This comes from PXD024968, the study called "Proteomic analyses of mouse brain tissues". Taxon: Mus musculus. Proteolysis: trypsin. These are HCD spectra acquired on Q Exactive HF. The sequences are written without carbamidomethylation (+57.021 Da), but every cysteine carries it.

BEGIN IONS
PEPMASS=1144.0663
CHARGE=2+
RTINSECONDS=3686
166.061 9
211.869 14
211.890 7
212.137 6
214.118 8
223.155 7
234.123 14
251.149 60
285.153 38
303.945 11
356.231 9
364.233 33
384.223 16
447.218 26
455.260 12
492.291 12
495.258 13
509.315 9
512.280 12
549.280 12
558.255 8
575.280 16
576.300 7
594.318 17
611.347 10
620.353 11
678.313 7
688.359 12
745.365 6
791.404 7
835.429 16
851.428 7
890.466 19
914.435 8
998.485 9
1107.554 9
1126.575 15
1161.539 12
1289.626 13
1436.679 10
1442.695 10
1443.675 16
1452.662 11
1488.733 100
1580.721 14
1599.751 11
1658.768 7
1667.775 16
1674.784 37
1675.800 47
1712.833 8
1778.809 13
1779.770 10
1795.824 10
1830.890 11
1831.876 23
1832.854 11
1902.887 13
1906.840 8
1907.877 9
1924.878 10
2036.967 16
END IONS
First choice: LHLQQSGSFQYYFLQGNEK
Conf.: 0.90
Mods: none
Matched intensity: 35%
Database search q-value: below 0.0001
Protein's organism: Mus musculus
Observed mass: 2286.118 Da
Residues the ladder does not order: L1-H2, G7-S8, F9-Q10, G16-K19
Interpreted peaks:
* 223.155 = a2
* 251.149 = b2
* 364.233 = b3
* 447.218 = y4
* 492.291 = b4
* 558.255 = y5-NH3
* 575.280 = y5
* 620.353 = b5
* 688.359 = y6
* 835.429 = y7
* 851.428 = b8
* 1161.539 = y9
* 1289.626 = b11
* 1436.679 = y11
* 1580.721 = y13
* 1599.751 = b13
* 1667.775 = y14
* 1712.833 = b14
* 1778.809 = y15-NH3
* 1795.824 = y15
* 1906.840 = y16-NH3
* 2036.967 = y17